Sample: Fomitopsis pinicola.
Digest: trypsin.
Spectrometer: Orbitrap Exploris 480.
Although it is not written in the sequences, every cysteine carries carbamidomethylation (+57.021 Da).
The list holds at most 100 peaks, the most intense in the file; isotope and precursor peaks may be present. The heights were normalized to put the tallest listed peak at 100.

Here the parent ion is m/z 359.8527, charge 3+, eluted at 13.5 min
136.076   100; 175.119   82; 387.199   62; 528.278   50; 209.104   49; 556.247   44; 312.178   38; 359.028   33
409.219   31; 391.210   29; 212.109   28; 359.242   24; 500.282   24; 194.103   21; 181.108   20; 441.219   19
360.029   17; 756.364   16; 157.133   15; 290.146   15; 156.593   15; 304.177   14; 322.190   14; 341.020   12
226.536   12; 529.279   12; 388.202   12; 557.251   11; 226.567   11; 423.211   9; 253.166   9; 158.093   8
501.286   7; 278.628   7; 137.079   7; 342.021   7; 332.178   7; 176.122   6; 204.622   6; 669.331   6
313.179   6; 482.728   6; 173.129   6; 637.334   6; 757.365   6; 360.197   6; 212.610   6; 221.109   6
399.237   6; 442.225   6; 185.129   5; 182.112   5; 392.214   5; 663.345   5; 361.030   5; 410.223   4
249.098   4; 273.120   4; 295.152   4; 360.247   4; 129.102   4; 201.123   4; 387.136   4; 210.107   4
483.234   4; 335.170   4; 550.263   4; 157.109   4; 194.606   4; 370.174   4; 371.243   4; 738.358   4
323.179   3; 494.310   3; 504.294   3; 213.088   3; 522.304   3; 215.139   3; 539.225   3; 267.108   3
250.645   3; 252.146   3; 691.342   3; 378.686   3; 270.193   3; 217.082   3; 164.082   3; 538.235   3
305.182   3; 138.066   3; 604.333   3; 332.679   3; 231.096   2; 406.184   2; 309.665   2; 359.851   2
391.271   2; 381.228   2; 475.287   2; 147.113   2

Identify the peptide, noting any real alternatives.
1) HALSLDEHR [99%]

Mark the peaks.
156.593 y2(2+)
157.109 y1-H2O
157.133 internal AL-CO
158.093 y1-NH3
173.129 internal LS-CO
175.119 y1
176.122 y1 isotope
181.108 a2
182.112 a2 isotope
185.129 internal AL
201.123 internal LS
209.104 b2
210.107 b2 isotope
212.109 y3-H2O(2+)
212.610 y3-H2O(2+) isotope
249.098 internal EH-H2O
267.108 internal EH
278.628 y4(2+)
295.152 y2-NH3
304.177 b3-H2O
305.182 b3-H2O isotope
312.178 y2
313.179 y2 isotope
322.190 b3
335.170 y5(2+)
359.851 p(3+)
370.174 y6-NH3(2+)
378.686 y6(2+)
381.228 a4
391.210 b4-H2O
392.214 b4-H2O isotope
409.219 b4
410.223 b4 isotope
423.211 y3-H2O
441.219 y3
442.225 y3 isotope
494.310 a5
504.294 b5-H2O
522.304 b5
538.235 y4-H2O
539.225 y4-NH3
556.247 y4
557.251 y4 isotope
637.334 b6
669.331 y5
738.358 y6-H2O
756.364 y6
757.365 y6 isotope

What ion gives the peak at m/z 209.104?
The signal at m/z 209.104 corresponds to b2, namely the first 2 residues (HA), charge 1+.